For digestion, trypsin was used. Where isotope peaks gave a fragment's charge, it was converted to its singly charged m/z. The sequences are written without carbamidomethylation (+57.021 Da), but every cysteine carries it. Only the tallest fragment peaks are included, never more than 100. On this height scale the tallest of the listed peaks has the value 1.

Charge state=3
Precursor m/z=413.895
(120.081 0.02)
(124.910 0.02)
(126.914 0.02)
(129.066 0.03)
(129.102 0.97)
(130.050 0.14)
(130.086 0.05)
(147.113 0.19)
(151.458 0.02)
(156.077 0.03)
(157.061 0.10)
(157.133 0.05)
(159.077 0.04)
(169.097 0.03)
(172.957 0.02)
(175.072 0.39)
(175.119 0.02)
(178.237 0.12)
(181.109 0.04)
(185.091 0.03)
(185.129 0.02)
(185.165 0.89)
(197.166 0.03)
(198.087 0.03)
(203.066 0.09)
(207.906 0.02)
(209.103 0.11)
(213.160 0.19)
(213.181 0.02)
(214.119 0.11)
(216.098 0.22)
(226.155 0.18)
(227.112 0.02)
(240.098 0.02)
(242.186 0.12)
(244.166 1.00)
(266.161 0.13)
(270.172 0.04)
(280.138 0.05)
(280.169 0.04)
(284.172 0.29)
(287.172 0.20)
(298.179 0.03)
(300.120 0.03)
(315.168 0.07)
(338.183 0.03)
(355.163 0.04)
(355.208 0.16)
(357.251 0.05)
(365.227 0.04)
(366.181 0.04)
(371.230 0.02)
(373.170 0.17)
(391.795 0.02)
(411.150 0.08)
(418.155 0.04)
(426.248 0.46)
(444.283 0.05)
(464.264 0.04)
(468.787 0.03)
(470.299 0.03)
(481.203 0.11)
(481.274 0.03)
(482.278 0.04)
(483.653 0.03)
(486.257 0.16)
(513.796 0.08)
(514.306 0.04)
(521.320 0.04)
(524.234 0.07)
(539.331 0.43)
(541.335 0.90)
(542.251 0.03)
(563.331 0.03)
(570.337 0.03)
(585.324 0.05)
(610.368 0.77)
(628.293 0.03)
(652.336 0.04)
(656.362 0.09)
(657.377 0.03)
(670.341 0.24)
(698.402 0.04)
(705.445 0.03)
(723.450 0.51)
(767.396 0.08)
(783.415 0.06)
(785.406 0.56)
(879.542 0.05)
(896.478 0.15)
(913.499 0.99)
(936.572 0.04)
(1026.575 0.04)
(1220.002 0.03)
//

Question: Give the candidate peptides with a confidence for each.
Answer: DSTGGVIALAAHK - confident, 99%

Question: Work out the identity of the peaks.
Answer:
129.10,y1-H2O
130.09,y1-NH3
147.11,y1
175.07,a2
198.09,int TGG-H2O
203.07,b2
214.12,int GGV
216.10,int TGG
266.16,y2-H2O
270.17,y5++
280.14,int AAH
284.17,y2
315.17,int TGGV
338.18,y3-NH3
355.21,y3
418.16,b5
426.25,y4
468.79,y10++
539.33,y5
610.37,y6
723.45,y7
879.54,y9
936.57,y10

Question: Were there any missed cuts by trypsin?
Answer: None were missed.

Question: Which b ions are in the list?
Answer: b2 and b5.

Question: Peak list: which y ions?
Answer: y1, y2, y3, y4, y5, y6, y7, y9 and y10.